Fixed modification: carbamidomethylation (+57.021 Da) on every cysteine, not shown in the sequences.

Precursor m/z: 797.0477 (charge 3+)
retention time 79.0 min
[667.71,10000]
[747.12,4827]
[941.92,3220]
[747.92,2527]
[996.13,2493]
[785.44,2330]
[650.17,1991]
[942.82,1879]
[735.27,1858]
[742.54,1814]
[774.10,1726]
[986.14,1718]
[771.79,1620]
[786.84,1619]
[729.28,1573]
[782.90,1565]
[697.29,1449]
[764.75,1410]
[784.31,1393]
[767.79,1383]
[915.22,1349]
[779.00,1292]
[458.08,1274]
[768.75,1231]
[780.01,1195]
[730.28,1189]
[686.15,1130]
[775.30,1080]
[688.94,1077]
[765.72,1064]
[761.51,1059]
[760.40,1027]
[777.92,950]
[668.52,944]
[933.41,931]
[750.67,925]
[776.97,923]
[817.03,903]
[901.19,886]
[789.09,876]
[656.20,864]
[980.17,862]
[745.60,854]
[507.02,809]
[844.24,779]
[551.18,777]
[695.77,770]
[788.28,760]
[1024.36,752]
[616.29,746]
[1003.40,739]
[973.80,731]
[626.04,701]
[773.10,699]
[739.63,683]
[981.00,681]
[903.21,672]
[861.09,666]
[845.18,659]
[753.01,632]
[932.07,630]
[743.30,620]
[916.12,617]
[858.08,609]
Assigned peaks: 729.28 = y13++, 941.92 = y17++
Leading candidate: YDDLPEQAFYM[+15.9949]VGGIDEVIAK (35%)
Precursor neutral mass: 2388.121 Da

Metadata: Protein digestion was performed with trypsin. Acquired with CID fragmentation. Low-resolution MS/MS; allow 0.5 m/z on fragment masses.